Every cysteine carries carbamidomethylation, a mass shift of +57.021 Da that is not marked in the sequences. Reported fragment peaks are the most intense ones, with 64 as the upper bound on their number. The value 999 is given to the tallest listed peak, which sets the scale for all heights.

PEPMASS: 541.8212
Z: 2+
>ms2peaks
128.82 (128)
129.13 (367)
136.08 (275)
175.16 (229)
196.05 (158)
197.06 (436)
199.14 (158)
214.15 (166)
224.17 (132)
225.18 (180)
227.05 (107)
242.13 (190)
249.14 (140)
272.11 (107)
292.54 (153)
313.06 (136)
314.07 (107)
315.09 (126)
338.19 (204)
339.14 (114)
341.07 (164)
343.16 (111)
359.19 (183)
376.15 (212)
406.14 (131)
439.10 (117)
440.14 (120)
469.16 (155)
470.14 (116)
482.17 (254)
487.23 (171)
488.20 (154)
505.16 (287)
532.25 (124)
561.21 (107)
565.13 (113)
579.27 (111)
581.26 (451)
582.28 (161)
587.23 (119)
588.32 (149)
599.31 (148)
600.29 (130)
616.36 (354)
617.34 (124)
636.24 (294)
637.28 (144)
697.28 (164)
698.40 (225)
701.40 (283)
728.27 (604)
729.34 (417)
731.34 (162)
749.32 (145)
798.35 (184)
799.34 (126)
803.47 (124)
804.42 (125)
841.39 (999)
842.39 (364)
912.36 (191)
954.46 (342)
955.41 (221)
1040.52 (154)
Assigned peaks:
136.08 imm. Y
175.16 y1
214.15 a2
224.17 b2-H2O
225.18 b2-NH3
242.13 b2
338.19 b3-NH3
482.17 y4
581.26 y5
582.28 y5 M+1
728.27 y6
803.47 b7-H2O
804.42 b7-NH3
841.39 y7
842.39 y7 M+1
954.46 y8
955.41 y8 M+1
Peptide: KLLFVGYSR [99%]
Explained intensity: 38%; Backbone bonds with an ion: 6 of 8; Protein match: GIY-YIG domain-containing protein (Tery_3565, Q10YM5); Residues whose order the peaks leave open: G6-S8

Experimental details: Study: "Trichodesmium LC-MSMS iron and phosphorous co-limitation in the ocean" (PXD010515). The sample material stems from Trichodesmium erythraeum IMS101. Recorded for this sample: strain: IMS101. Proteolysis: trypsin. Data acquired on Orbitrap Fusion. Fragments were measured at unit resolution, so match them within 0.5 m/z.